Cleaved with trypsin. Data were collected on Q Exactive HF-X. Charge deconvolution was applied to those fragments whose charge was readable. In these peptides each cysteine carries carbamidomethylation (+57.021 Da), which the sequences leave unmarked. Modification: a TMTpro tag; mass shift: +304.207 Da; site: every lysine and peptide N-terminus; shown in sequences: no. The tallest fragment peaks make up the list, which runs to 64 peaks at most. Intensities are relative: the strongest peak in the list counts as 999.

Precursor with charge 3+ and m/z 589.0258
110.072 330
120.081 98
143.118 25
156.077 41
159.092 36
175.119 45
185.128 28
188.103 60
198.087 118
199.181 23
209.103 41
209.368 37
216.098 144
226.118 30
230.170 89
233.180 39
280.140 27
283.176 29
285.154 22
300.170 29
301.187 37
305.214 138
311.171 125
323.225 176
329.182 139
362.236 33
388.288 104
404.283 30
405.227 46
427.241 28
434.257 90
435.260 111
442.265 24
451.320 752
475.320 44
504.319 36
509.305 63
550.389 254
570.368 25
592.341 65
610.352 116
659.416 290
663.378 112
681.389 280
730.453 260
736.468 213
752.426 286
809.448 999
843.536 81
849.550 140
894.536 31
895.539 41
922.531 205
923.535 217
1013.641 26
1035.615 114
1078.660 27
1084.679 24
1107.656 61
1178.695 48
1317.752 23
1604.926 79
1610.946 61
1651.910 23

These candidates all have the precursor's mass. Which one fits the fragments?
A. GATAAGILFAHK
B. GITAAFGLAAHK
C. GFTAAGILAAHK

GFTAAGILAAHK, labeled C. b and y ions matched in the spectrum: 3 for A, 8 for B and 14 for C.

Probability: 0.99
Peak identities: 451.32 y1, 659.42 y3, 730.45 y4, 843.54 y5, 1013.64 y7, 1084.68 y8, 362.24 b1, 509.31 b2, 610.35 b3, 681.39 b4, 752.43 b5, 809.45 b6, 922.53 b7, 1035.62 b8, 570.37 y2-H2O, 592.34 b3-H2O, 663.38 b4-H2O, 894.54 a7, 185.13 int(LA), 209.10 int(AH), 280.14 int(AAH), 110.07 H immonium, 120.08 F immonium, 305.21 tag ion, 923.54 b7 iso1